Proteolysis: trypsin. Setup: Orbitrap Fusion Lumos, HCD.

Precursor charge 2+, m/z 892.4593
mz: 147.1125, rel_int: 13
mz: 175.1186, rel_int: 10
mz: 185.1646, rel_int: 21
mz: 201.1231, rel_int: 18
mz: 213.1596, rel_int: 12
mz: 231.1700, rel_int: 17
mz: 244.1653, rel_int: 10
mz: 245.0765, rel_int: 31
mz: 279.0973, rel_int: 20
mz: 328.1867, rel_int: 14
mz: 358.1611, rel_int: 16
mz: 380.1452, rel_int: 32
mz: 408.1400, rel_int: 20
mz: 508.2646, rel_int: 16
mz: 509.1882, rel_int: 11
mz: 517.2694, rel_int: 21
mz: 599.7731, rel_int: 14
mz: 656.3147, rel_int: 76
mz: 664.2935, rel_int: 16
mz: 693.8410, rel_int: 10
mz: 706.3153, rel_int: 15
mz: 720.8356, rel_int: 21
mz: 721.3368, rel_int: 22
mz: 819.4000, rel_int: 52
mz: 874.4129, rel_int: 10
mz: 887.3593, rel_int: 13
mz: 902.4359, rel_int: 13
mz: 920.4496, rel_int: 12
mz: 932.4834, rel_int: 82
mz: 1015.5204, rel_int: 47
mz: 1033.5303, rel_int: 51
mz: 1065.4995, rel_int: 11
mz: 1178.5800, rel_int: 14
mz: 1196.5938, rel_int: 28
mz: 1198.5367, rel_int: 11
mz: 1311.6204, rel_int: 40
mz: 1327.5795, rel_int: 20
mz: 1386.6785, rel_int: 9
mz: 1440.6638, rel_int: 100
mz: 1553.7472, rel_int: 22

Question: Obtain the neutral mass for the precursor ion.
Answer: Evaluating 2 × (m/z − 1.00728) gives 1782.904 Da.

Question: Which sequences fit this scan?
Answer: IPIHNEDITYDELVL
Reliability: high, 99%

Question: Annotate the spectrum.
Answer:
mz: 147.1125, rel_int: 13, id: none
mz: 175.1186, rel_int: 10, id: none
mz: 185.1646, rel_int: 21, id: none
mz: 201.1231, rel_int: 18, id: none
mz: 213.1596, rel_int: 12, id: y2-H2O
mz: 231.1700, rel_int: 17, id: y2
mz: 244.1653, rel_int: 10, id: none
mz: 245.0765, rel_int: 31, id: int(ED)
mz: 279.0973, rel_int: 20, id: int(YD)
mz: 328.1867, rel_int: 14, id: none
mz: 358.1611, rel_int: 16, id: int(EDI)
mz: 380.1452, rel_int: 32, id: int(TYD)
mz: 408.1400, rel_int: 20, id: int(YDE)
mz: 508.2646, rel_int: 16, id: b9-H2O^2
mz: 509.1882, rel_int: 11, id: int(TYDE)
mz: 517.2694, rel_int: 21, id: b9^2
mz: 599.7731, rel_int: 14, id: none
mz: 656.3147, rel_int: 76, id: b11^2
mz: 664.2935, rel_int: 16, id: none
mz: 693.8410, rel_int: 10, id: none
mz: 706.3153, rel_int: 15, id: int(PIHNED)
mz: 720.8356, rel_int: 21, id: b12^2
mz: 721.3368, rel_int: 22, id: b12^2 M+1
mz: 819.4000, rel_int: 52, id: b7
mz: 874.4129, rel_int: 10, id: none
mz: 887.3593, rel_int: 13, id: none
mz: 902.4359, rel_int: 13, id: none
mz: 920.4496, rel_int: 12, id: none
mz: 932.4834, rel_int: 82, id: b8
mz: 1015.5204, rel_int: 47, id: b9-H2O
mz: 1033.5303, rel_int: 51, id: b9
mz: 1065.4995, rel_int: 11, id: none
mz: 1178.5800, rel_int: 14, id: b10-H2O
mz: 1196.5938, rel_int: 28, id: b10
mz: 1198.5367, rel_int: 11, id: none
mz: 1311.6204, rel_int: 40, id: b11
mz: 1327.5795, rel_int: 20, id: none
mz: 1386.6785, rel_int: 9, id: none
mz: 1440.6638, rel_int: 100, id: b12
mz: 1553.7472, rel_int: 22, id: b13

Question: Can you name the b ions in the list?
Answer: b7, b8, b9, b10, b11, b12 and b13.

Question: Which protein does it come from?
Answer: Protein TFG (TFG, Q92734), residues 24 to 38.

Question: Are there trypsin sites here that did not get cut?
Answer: Zero missed sites.

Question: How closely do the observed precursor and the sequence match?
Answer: The calculated m/z equals 892.4593; accordingly, the error equals 0.0 ppm.